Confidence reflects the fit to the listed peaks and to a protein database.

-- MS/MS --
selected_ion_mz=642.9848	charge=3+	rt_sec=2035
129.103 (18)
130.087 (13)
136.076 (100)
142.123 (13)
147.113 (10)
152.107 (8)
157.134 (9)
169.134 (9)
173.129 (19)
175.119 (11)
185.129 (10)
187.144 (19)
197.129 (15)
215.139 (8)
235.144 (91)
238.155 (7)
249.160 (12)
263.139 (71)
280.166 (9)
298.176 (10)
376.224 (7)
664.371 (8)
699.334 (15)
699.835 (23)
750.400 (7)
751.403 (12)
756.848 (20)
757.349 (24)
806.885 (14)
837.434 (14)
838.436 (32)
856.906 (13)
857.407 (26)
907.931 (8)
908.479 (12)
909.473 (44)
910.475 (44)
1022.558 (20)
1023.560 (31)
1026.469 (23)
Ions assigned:
m/z 175.119: y1 +R
m/z 1026.469: y10
m/z 699.334: y13 2+ +SQR
m/z 756.848: y14 2+ +D
m/z 856.906: y16 2+ +TV
m/z 215.139: b2 +LT
m/z 197.129: b2-H2O
m/z 298.176: b3-H2O
m/z 187.144: a2
m/z 136.076: imm Y
m/z 699.835: y13 2+ iso1
m/z 757.349: y14 2+ iso1
m/z 857.407: y16 2+ iso1
Assignment: LTTVDSQRPGGMTSTYGR (0.90)
Mods: none
Chemical formula: C79H131N25O29S
Monoisotopic mass: 1925.9265 Da
Matched intensity: 36%
Bonds covered: 5 of 17
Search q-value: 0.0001
Protein: Transcription elongation factor SPT5 (Supt5h, O55201)
Residues: 744-761
Protein's organism: Mus musculus
Measured neutral mass: 1925.933 Da
Residues whose order the peaks leave open: L1-T2, T3-V4, S6-R8, P9-G17

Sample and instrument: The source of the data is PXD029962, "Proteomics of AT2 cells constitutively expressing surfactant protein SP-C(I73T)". Taxon: Mus musculus. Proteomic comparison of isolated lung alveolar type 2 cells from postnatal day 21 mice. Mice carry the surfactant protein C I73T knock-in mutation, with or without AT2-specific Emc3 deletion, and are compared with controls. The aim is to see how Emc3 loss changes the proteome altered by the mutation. Recorded for this sample: strain: C57BL/6J; material: isolated lung alveolar type 2 cells; genotype: wild type (WT/CreERT). Protease: trypsin. Instrument = Q Exactive HF; fragmentation = HCD.